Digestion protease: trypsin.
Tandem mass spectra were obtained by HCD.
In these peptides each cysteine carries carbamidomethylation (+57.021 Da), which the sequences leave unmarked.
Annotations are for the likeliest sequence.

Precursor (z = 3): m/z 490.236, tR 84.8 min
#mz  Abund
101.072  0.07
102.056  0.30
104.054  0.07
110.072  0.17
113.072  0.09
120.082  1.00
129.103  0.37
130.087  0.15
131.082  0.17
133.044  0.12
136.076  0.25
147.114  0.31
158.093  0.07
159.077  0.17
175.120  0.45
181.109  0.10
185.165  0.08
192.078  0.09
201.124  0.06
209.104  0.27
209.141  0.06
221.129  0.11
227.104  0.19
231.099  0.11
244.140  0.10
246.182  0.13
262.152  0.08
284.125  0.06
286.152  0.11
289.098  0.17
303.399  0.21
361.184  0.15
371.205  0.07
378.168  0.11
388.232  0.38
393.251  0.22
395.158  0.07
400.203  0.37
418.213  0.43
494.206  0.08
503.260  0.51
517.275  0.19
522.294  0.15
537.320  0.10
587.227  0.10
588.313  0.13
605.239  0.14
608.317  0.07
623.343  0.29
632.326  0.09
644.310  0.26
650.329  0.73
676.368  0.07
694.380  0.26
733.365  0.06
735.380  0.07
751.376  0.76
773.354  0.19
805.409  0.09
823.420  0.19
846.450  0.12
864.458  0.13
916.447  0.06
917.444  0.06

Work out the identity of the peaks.
101.072,imm(Q)
120.082,imm(F)
131.082,a2
133.044,imm(C(cam))
158.093,y1-17
159.077,b2
175.120,y1
289.098,int. CQ
371.205,y3-17
388.232,y3
503.260,y4
587.227,b6-18
605.239,b6
650.329,y5
733.365,y6-18
751.376,y6
846.450,y7-18
864.458,y7

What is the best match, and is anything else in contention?
ASGTCQLTFDNVR
Conf.: near certain
Alternative assignments: none in contention